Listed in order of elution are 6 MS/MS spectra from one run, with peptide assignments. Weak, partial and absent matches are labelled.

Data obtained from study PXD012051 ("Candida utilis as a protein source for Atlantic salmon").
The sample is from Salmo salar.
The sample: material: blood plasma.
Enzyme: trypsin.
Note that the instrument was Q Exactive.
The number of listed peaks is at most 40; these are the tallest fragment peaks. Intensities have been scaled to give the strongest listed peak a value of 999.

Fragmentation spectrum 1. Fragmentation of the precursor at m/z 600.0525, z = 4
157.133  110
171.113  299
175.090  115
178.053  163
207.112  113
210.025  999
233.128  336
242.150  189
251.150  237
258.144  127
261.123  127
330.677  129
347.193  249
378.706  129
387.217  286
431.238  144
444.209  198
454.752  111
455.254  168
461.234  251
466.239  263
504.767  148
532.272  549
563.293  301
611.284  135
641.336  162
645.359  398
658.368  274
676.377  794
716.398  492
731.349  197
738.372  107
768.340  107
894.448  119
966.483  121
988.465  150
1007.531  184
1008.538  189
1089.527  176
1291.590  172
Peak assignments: no assignments
Rank 1: no confident match

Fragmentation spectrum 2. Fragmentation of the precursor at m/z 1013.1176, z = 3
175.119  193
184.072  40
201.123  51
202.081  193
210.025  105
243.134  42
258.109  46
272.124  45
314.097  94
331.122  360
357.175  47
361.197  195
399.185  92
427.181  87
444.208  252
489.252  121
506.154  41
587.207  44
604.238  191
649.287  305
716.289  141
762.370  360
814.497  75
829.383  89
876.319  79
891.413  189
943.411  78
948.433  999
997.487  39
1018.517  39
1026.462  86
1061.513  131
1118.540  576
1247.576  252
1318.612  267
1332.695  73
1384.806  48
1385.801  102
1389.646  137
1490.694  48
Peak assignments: 948.433 (y7+), 1118.540 (y9+), 331.122 (b3+), 762.370 (y5+), 649.287 (y4+), 1318.612 (y11+), 1247.576 (y10+), 444.208 (b4+), 361.197 (y2+), 202.081 (b2+), 175.119 (y1+), 604.238 (b5+), 891.413 (y6+), 716.289 (int PLSC(cam)EE), 1389.646 (y12+), 1061.513 (y8+), 489.252 (y3+), 314.097 (b3-NH3+), 427.181 (b4-NH3+), 201.123 (int LS), 1490.694 (y13+), 357.175 (int NEL), 258.109 (int AEG), 272.124 (int AAE), 587.207 (b5-NH3+), 243.134 (int EL), 506.154 (int SC(cam)EE), 184.072 (b2-H2O+)
Rank 1: SNELC(cam)PLSC(cam)EELN(deam)TAAEGLGELC(cam)QWR - 45% / SNELC(cam)PLSC(cam)EELNTAAEGLGELC(cam)QWR with an M+1 precursor - 45%
Taxon: Salmo salar

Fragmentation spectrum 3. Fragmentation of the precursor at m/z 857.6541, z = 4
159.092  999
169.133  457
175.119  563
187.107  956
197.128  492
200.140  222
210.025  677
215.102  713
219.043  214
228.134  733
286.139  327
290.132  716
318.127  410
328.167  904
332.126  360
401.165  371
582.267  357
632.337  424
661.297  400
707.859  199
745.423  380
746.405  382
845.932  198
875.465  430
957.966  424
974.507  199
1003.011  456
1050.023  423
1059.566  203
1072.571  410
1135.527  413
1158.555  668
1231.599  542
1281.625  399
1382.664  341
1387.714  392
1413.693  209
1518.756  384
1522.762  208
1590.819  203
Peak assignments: 159.092 (imm(W)), 328.167 (b3-H2O+), 175.119 (y1+), 1231.599 (y22++), 197.128 (b2-H2O+), 632.337 (y5+), 957.966 (y17++), 1050.023 (y19++), 1072.571 (y9+), 1387.714 (y12+), 1518.756 (y13+), 745.423 (y6+)
Rank 1: LTMWMSDVFSEAISTHAMSDIAQQIEEAKR with an M+2 precursor - 90%
Monoisotopic mass: 3424.6101 Da | Backbone bonds with an ion: 9 of 29 | Taxon: Salmo salar

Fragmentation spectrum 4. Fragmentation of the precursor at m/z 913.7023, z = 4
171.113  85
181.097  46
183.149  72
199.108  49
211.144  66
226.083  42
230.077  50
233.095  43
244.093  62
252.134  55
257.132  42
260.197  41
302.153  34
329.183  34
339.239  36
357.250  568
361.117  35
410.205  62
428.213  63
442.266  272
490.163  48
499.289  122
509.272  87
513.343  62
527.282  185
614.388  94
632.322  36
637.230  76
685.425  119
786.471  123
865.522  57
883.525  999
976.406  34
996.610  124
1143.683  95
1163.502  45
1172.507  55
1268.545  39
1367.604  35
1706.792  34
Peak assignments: 883.525 (y9+), 357.250 (y3+), 442.266 (y9++), 527.282 (int PTATGV), 996.610 (y10+), 786.471 (y8+), 685.425 (y7+), 1143.683 (y11+), 614.388 (y6+), 171.113 (b2+), 183.149 (int LP-CO), 211.144 (int LP), 428.213 (int PTATG), 244.093 (int NE), 513.343 (y5+), 865.522 (y9-H2O+), 230.077 (int DN), 199.108 (int PT), 181.097 (int PT-H2O), 233.095 (int MT), 226.083 (int NE-H2O), 260.197 (y2+), 339.239 (y3-H2O+), 302.153 (b3+), 976.406 (b9+), 329.183 (int ATGV), 1706.792 (b15+)
Rank 1: GLMTNTDNEVFAHYIFM(ox)DNEFFLPTATGVPLK with an M+3 precursor - 80% / GLMTNTDNEVFAHYIFM(ox)DN(deam)EFFLPTATGVPLK with an M+2 precursor - 5% / another sequence or form - 15%
Taxon: Salmo salar

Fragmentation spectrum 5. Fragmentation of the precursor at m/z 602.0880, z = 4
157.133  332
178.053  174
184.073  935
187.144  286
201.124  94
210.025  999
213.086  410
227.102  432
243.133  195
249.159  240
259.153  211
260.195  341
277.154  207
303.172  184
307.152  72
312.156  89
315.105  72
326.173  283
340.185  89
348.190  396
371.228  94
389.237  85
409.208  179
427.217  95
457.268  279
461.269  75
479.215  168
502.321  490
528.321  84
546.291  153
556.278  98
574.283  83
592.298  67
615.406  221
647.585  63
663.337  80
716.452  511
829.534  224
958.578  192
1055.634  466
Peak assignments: 716.452 (y6+), 502.321 (y4+), 1055.634 (y9+), 348.190 (b3+), 260.195 (y2+), 157.133 (a2+), 829.534 (y7+), 615.406 (y5+), 958.578 (y8+), 479.215 (int YLSD), 427.217 (int PDLT), 371.228 (y3-H2O+), 340.185 (int PEI), 389.237 (y3+), 528.321 (y9++), 574.283 (int PDLTF), 663.337 (b6+), 461.269 (b4+)
Rank 1: ALYLSDLPDLTFPEITILEIK with an M+1 precursor - 99%
Monoisotopic mass: 2403.3189 Da | Backbone bonds with an ion: 11 of 20 | Taxon: Salmo salar

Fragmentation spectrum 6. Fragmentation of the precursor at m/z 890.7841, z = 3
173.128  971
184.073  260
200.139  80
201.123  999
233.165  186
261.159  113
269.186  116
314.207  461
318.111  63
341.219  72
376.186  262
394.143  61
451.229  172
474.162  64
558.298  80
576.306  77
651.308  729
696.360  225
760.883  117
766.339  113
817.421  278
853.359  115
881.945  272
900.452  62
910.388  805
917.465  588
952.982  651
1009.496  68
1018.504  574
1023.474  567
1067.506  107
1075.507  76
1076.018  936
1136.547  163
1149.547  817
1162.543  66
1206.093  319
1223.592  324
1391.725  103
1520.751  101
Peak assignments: no assignments
Rank 1: unidentified